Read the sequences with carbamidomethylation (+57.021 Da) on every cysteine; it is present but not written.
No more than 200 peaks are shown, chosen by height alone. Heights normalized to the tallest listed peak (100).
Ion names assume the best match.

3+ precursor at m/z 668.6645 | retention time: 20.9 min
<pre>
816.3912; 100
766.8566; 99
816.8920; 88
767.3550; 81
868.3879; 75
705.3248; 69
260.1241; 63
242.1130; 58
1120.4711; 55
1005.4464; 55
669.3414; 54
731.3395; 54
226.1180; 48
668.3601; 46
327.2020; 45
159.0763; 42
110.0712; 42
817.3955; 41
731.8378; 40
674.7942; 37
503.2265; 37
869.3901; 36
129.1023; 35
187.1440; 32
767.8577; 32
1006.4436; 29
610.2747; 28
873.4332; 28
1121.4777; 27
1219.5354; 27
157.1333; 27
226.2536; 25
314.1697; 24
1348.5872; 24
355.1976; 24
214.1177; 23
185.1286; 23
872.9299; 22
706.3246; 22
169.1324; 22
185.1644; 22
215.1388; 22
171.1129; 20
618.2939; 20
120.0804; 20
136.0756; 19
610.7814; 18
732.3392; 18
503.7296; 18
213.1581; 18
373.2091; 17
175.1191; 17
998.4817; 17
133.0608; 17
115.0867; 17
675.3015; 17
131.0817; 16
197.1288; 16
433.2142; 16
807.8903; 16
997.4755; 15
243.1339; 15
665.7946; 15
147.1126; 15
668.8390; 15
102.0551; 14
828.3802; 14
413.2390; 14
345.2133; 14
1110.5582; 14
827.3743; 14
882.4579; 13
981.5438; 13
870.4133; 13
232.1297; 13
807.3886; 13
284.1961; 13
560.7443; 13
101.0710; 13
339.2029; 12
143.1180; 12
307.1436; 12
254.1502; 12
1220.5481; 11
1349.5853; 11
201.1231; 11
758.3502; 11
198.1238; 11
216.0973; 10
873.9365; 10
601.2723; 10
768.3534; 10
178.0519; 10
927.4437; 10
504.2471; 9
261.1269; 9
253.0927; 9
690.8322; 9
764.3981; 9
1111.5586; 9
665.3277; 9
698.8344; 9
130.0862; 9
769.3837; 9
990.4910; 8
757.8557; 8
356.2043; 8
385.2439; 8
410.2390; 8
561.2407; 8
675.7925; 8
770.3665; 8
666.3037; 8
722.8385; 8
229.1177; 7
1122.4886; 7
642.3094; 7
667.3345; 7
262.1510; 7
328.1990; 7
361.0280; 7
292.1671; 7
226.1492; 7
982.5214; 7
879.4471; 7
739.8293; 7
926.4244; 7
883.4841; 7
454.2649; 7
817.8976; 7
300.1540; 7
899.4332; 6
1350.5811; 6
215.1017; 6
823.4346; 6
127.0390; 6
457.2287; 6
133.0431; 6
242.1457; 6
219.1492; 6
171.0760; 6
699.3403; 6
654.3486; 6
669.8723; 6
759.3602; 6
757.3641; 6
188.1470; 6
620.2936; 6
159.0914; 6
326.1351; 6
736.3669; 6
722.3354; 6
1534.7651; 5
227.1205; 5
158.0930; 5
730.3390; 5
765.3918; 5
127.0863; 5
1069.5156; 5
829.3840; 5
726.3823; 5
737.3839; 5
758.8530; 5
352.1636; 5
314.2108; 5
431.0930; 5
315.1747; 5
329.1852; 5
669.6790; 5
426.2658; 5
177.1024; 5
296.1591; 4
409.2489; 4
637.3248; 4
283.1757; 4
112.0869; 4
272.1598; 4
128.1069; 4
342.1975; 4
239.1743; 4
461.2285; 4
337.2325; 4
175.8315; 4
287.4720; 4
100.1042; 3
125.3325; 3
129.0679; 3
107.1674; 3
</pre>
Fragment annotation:
175.1191: y1 +R
262.1510: y2 +S
433.2142: y4 +GN
504.2471: y5 +A
618.2939: y6 +N
705.3248: y7 +S
868.3879: y8 +Y
1005.4464: y9 +H
503.2265: y9²⁺
1120.4711: y10 +D
560.7443: y10²⁺
1219.5354: y11 +V
610.2747: y11²⁺
1348.5872: y12 +E
674.7942: y12²⁺
731.3395: y13²⁺ +L
766.8566: y14²⁺ +A
816.3912: y15²⁺ +V
872.9299: y16²⁺ +I
159.0763: b2 +TG
260.1241: b3 +T
373.2091: b4 +I
158.0930: y1-NH3
601.2723: y6-NH3
665.7946: y12-H2O²⁺
722.3354: y13-H2O²⁺
757.8557: y14-H2O²⁺
758.3502: y14-NH3²⁺
807.3886: y15-H2O²⁺
242.1130: b3-H2O
355.1976: b4-H2O
454.2649: b5-H2O
131.0817: a2
232.1297: a3
345.2133: a4
143.1180: internal VA-CO
157.1333: internal AL-CO
171.1129: internal VA
185.1286: internal AL
185.1644: internal IV-CO
187.1440: internal TI-CO
197.1288: internal TI-H2O
201.1231: internal EV-CO
213.1581: internal IV
215.1017: internal VD
215.1388: internal TI
229.1177: internal EV
243.1339: internal LE
253.0927: internal DH
254.1502: internal GTI-H2O
272.1598: internal GTI
284.1961: internal IVA
296.1591: internal ALE-H2O
314.1697: internal ALE
352.1636: internal VDH
385.2439: internal TIVA
413.2390: internal VALE
457.2287: internal LEVD
102.0551: immonium E
110.0712: immonium H
112.0869: immonium R-NH3
136.0756: immonium Y
188.1470: internal TI-CO iso1
261.1269: b3 iso1
315.1747: internal ALE iso1
356.2043: b4-H2O iso1
503.7296: y9²⁺ iso1
561.2407: y10²⁺ iso1
610.7814: y11²⁺ iso1
675.3015: y12²⁺ iso1
706.3246: y7 iso1
722.8385: y13-H2O²⁺ iso1
731.8378: y13²⁺ iso1
732.3392: y13²⁺ iso2
758.8530: y14-NH3²⁺ iso1
759.3602: y14-NH3²⁺ iso2
767.3550: y14²⁺ iso1
767.8577: y14²⁺ iso2
768.3534: y14²⁺ iso3
807.8903: y15-H2O²⁺ iso1
816.8920: y15²⁺ iso1
817.3955: y15²⁺ iso2
817.8976: y15²⁺ iso3
869.3901: y8 iso1
873.4332: y16²⁺ iso1
873.9365: y16²⁺ iso2
1006.4436: y9 iso1
1121.4777: y10 iso1
1122.4886: y10 iso2
1220.5481: y11 iso1
1349.5853: y12 iso1
1350.5811: y12 iso2
Call: TGTIVALEVDHYSNAGNSR
Certainty: confident
Modified residues: none | Precursor error: +0.4 ppm | Share of listed intensity explained: 69% | Backbone bonds with an ion: 16 of 18 | Measured neutral mass: 2002.972 Da | Stretches of unproven order: T1-G2, G16-N17

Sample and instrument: For digestion, trypsin was used. The mass spectrometer used for acquisition was Orbitrap Exploris 480.